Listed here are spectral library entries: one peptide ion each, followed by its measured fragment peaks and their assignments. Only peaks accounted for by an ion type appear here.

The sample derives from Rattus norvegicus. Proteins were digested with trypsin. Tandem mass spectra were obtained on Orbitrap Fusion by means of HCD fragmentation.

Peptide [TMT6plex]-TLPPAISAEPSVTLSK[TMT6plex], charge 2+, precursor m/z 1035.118
141.10 65 PA-CO internal
169.10 83 PA internal
195.11 90 PP internal
230.17 840 tag ion
266.15 330 PPA internal
282.18 60 PAI internal
303.22 340 a1
331.22 999 b1
376.28 202 y1
379.23 183 LPPA internal
385.21 51 PSVT internal
416.31 281 a2
426.29 111 b2-H2O
444.30 500 b2
463.31 228 y2
466.27 87 PPAIS internal
537.30 63 PPAISA internal
576.39 141 y3
677.44 183 y4
681.45 64 a5
709.44 92 b5
960.59 313 y7
1247.70 49 y10
Probability correct: 99%

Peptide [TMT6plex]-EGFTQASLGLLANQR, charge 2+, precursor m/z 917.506
120.08 64 imm. F
158.09 108 y1-NH3
175.12 271 y1
230.17 999 tag ion
286.15 102 y2-NH3
331.22 170 a1
359.21 192 b1
416.23 159 b2
535.31 171 a3
563.30 170 b3
664.35 100 b4
764.41 82 a5
792.41 136 b5
863.44 85 b6
932.47 57 b7-H2O
933.47 64 b7-H2O M+1
950.48 93 b7
1120.58 62 b9
Probability correct: 99%

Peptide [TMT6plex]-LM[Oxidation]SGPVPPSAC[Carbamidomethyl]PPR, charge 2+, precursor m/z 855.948
175.12 239 y1
230.17 999 tag ion
255.15 191 y2-NH3
282.14 150 PPS internal
315.26 377 a1
343.25 292 b1
352.20 423 y3-NH3
353.18 158 PPSA internal
369.22 206 y3
426.29 193 b2-CH4SO
512.23 79 y4-NH3
513.21 308 PPSAC[Carbamidomethyl] internal
513.32 120 b3-CH4SO
570.35 186 b4-CH4SO
634.34 94 b4
667.40 95 b5-CH4SO
766.47 302 b6-CH4SO
784.38 135 y7
823.95 270 prec-CH4SO²⁺
830.47 139 b6
864.40 208 y8-NH3
881.43 464 y8
1077.55 98 y10
1134.57 333 y11
1304.64 272 y13-CH4SO
Probability correct: 99%

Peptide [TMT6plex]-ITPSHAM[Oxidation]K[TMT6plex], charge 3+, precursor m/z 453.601
181.11 59 HA-CO internal
209.10 80 HA internal
230.17 531 tag ion
315.26 172 a1
334.21 122 y4-CH4SO²⁺
343.25 369 b1
366.21 60 y4²⁺
374.22 134 b5-H2O²⁺
376.28 409 y1
383.23 216 b5²⁺
416.31 44 a2
418.75 57 b6²⁺
426.29 85 b2-H2O
432.27 47 prec-CH4SO³⁺
444.30 699 b2
459.31 702 y2-CH4SO
523.31 72 y2
530.35 781 y3-CH4SO
594.35 110 y3
600.39 358 a4
610.38 342 b4-H2O
628.39 999 b4
667.41 49 y4-CH4SO
754.44 48 y5-CH4SO
Probability correct: 99%

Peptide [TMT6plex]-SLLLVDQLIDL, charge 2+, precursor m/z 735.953
187.11 17 VD-CO internal
199.18 40 LL-CO internal
215.10 82 VD internal
227.18 15 LL internal
229.12 48 y2-H2O
230.17 33 tag ion
244.09 135 DQ internal
247.13 41 y2
317.20 59 b1
328.19 28 LVD internal
343.16 36 VDQ internal
357.18 26 DQL internal
402.29 42 a2
412.28 12 b2-H2O
430.29 179 b2
515.38 52 a3
543.37 643 b3
628.46 41 a4
656.45 999 b4
727.53 24 a5
755.52 300 b5
870.55 429 b6
970.61 65 a7
998.61 280 b7
1111.69 22 b8
Probability correct: 99%